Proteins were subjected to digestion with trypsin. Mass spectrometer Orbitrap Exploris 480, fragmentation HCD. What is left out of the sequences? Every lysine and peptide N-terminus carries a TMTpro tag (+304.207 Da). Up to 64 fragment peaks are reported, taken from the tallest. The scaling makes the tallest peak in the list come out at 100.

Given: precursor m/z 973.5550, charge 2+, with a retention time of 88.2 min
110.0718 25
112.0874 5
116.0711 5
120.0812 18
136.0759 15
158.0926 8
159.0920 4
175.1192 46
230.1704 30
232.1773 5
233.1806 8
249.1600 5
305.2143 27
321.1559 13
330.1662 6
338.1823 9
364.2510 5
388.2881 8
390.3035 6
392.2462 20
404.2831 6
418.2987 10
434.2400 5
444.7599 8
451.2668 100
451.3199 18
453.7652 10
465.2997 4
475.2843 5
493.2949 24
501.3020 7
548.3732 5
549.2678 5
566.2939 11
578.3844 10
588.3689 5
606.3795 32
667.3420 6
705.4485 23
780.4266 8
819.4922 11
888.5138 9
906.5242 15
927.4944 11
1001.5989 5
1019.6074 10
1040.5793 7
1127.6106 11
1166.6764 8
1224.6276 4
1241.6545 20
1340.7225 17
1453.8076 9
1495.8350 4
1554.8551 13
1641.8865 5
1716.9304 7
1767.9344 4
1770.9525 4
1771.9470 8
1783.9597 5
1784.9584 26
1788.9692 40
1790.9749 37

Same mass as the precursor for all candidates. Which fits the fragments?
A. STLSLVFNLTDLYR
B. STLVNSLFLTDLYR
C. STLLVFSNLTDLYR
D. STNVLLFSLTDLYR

Option B. Matched b and y fragment ions: 15 for A, 22 for B, 15 for C and 16 for D.

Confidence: almost certain
Assignments: R-NH3 immonium (112.09), F immonium (120.08), Y immonium (136.08), y1-NH3 (158.09), y1 (175.12), whole tag (305.21), y2-NH3 (321.16), int LTD (330.17), y2 (338.18), a1 (364.25), b1 (392.25), y3-NH3 (434.24), y3 (451.27), a2 (465.30), b2-H2O (475.28), b2 (493.29), y4-NH3 (549.27), y4 (566.29), a3 (578.38), b3-H2O (588.37), b3 (606.38), y5 (667.34), b4 (705.45), y6 (780.43), b5 (819.49), b6-H2O (888.51), b6 (906.52), y7 (927.49), b7-H2O (1001.60), b7 (1019.61), y8 (1040.58), y9 (1127.61), b8 (1166.68), y10-NH3 (1224.63), y10 (1241.65), y11 (1340.72), y12 (1453.81), b11 (1495.84), y13 (1554.86)